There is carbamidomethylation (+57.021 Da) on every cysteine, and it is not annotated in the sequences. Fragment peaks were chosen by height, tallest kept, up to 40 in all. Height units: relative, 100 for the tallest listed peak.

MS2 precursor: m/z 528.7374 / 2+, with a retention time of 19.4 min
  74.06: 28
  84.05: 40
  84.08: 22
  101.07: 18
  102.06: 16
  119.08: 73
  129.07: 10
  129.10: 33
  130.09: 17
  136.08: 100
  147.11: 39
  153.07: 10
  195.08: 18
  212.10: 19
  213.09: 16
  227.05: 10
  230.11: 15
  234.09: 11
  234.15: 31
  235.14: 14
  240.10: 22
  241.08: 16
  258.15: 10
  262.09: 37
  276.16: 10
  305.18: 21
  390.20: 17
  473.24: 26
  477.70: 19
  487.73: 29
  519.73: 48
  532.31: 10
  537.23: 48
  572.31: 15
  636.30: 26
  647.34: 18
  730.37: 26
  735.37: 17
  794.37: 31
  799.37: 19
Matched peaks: 147.11 (y1); 276.16 (y2); 390.20 (y3); 537.23 (y4); 636.30 (y5); 799.37 (y6); 129.10 (y1-H2O); 130.09 (y1-NH3); 258.15 (y2-H2O); 473.24 (y4-CH4SO); 572.31 (y5-CH4SO); 735.37 (y6-CH4SO); 240.10 (b2-H2O); 241.08 (b2-NH3); 101.07 (a1); 230.11 (a2); 519.73 (parent-H2O++); 234.09 (M(ox)N-CO internal); 262.09 (M(ox)N internal); 84.05 (imm E-H2O); 84.08 (imm K-NH3); 102.06 (imm E); 136.08 (imm Y)
Rank 1: QEYVM(ox)NEK
Match probability: 0.99
Chemical formula: C44H69N11O17S | Monoisotopic mass: 1055.4594 Da | Explained intensity: 62% | Bonds covered: 6 of 7 | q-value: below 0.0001

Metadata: Species of origin: Sparus aurata. The sample: material: skin mucus; treatment: hypoxia. Protease used: trypsin. Acquisition was done on Q Exactive.